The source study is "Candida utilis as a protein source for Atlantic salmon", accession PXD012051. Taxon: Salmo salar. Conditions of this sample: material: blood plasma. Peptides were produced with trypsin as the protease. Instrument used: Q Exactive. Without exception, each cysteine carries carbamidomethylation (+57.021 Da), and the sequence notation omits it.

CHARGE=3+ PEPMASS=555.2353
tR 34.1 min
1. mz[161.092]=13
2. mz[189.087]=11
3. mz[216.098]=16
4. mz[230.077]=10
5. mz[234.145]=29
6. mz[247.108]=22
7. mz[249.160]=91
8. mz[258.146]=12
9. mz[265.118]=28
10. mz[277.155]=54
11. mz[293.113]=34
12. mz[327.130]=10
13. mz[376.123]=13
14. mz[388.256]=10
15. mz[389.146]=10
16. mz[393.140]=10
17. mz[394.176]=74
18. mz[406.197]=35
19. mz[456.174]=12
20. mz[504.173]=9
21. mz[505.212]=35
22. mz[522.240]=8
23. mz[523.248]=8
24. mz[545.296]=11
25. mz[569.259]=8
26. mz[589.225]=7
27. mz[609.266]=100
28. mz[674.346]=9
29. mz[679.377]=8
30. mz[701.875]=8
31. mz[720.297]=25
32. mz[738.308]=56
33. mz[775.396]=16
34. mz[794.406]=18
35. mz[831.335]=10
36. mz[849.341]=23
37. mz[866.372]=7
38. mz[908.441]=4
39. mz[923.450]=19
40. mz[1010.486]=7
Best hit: IYEYNDQESQCSK
Match confidence: confident, 99%
Mods: only the fixed ones | Calculated monoisotopic mass: 1662.6832 Da | Bond coverage: 9 of 12 | Observed mass: 1662.684 Da | Residues whose order the peaks leave open: I1-Y2, N5-D6, S12-K13
Assigned peaks:
* 234.145 = y(2)
* 394.176 = y(3)
* 522.240 = y(4)
* 609.266 = y(5)
* 738.308 = y(6)
* 866.372 = y(7)
* 277.155 = b(2)
* 406.197 = b(3)
* 569.259 = b(4)
* 505.212 = y(4)-NH3
* 720.297 = y(6)-H2O
* 849.341 = y(7)-NH3
* 249.160 = a(2)
* 216.098 = internal-SQ
* 230.077 = internal-ND
* 265.118 = internal-YE-CO
* 293.113 = internal-YE
* 393.140 = internal-YND
* 456.174 = internal-YEY